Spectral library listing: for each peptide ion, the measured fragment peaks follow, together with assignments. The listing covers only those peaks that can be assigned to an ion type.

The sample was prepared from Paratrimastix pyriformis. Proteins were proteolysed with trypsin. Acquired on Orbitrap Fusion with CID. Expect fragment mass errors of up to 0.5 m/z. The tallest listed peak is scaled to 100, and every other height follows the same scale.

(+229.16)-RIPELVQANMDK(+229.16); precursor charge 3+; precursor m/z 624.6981
m/z=363.2; intensity=28; id=b4++
m/z=376.3; intensity=73; id=y1
m/z=386.3; intensity=6; id=b1
m/z=419.8; intensity=23; id=b5++
m/z=459.3; intensity=7; id=y6-H2O++
m/z=469.3; intensity=32; id=b6++
m/z=491.3; intensity=52; id=y2
m/z=499.5; intensity=7; id=b2
m/z=533.3; intensity=100; id=b7++
m/z=568.9; intensity=69; id=b8++
m/z=619.0; intensity=99; id=p-H2O+++
m/z=691.4; intensity=27; id=b10++
m/z=719.3; intensity=6; id=y4-NH3
m/z=725.3; intensity=7; id=b4
m/z=736.3; intensity=51; id=y4
m/z=749.1; intensity=73; id=b11++
m/z=807.5; intensity=45; id=y5
m/z=808.4; intensity=22; id=y5 isotope
m/z=821.5; intensity=12; id=b5-NH3
m/z=838.6; intensity=13; id=b5
m/z=918.4; intensity=8; id=y6-NH3
m/z=935.5; intensity=13; id=y6
m/z=937.6; intensity=20; id=b6
m/z=1065.8; intensity=7; id=b7
How sure: confident